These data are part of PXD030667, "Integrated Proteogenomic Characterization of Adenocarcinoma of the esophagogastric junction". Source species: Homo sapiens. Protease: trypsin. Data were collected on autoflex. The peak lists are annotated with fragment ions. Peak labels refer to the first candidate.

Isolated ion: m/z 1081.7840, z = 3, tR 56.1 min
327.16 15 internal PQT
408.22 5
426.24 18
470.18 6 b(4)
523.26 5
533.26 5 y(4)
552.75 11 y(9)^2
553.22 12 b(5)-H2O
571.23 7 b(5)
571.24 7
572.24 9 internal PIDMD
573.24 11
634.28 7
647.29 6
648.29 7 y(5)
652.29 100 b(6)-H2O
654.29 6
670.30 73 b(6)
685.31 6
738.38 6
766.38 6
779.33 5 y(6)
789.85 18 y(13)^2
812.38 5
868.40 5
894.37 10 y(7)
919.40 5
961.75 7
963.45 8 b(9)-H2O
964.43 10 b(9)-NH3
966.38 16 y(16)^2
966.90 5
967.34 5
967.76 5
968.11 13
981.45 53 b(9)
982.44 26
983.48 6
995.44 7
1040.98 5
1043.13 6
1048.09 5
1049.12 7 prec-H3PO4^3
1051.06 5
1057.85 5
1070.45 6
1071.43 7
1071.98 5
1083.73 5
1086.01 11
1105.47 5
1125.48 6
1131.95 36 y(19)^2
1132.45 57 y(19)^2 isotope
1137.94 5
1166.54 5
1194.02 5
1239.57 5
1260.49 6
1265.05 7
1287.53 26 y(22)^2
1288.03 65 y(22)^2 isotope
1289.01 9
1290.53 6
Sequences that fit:
- DEPQTVPDVPSFGES[Phospho]PPLS[Phospho]PIDMDTQER: 85%
- something unlisted: 15%
Chemical formula: C132H205N33O56P2S
Theoretical neutral mass: 3242.3404 Da
Precursor mass error: -3.1 ppm
Explained intensity: 65%
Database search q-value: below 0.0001
Taxon: Homo sapiens
Observed mass: 3242.330 Da
Residues whose order the peaks leave open: D1-Q4, P7-V9, P10-F12, G13-S15, P16-S19, P20-I21, T25-R28